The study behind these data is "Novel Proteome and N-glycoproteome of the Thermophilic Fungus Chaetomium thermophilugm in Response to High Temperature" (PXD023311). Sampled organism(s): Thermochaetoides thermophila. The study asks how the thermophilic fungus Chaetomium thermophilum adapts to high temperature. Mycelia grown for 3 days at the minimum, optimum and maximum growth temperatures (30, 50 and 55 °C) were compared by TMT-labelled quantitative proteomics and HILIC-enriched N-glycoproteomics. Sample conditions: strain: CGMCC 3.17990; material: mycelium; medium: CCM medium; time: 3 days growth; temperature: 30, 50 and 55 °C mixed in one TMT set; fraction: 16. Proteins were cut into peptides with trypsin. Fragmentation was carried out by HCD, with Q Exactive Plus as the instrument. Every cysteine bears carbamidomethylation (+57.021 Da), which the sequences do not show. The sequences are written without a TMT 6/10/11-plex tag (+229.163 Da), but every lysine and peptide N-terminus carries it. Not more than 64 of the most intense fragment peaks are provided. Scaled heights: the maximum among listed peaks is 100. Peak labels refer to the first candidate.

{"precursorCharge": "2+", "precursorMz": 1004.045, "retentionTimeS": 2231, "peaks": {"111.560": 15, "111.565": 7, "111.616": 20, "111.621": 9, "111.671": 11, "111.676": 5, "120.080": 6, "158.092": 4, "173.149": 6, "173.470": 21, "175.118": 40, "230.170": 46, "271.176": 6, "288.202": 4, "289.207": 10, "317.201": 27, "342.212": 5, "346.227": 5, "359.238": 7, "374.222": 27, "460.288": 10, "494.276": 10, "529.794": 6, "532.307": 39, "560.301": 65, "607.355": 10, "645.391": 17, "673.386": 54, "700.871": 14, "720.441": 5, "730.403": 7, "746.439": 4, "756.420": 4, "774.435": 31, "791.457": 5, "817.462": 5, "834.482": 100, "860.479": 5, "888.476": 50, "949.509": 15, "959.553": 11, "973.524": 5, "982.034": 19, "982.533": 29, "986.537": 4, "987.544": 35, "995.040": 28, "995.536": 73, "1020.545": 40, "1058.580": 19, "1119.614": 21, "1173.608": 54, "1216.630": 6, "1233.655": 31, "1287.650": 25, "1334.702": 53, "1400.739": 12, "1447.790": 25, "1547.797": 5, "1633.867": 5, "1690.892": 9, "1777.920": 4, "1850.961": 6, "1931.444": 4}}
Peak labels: 175.12 y1, 288.20 y2, 359.24 y3, 460.29 y4, 607.36 y5, 720.44 y6, 834.48 y7, 949.51 y8, 1020.55 y9, 1119.61 y10, 1233.66 y11, 1334.70 y12, 1447.79 y13, 1633.87 y14, 1690.89 y15, 317.20 b1, 374.22 b2, 560.30 b3, 673.39 b4, 774.44 b5, 888.48 b6, 987.54 b7, 1058.58 b8, 1173.61 b9, 1287.65 b10, 1400.74 b11, 1547.80 b12, 158.09 y1-NH3, 271.18 y2-NH3, 342.21 y3-NH3, 817.46 y7-NH3, 1216.63 y11-NH3, 756.42 b5-H2O, 289.21 a1, 346.23 a2, 532.31 a3, 645.39 a4, 746.44 a5, 860.48 a6, 959.55 a7, 995.04 precursor-H2O++, 995.54 precursor-NH3++, 120.08 imm F, 230.17 intact tag
Best hit: SGWLTNVADNIFTALR (high)
Mods: only the fixed ones
Theoretical neutral mass: 2006.0788 Da
Backbone bonds with an ion: 15 of 15
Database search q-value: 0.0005
Protein: Nicotinate-nucleotide pyrophosphorylase [carboxylating] (CTHT_0014810, G0S1U1)
Measured neutral mass: 2006.075 Da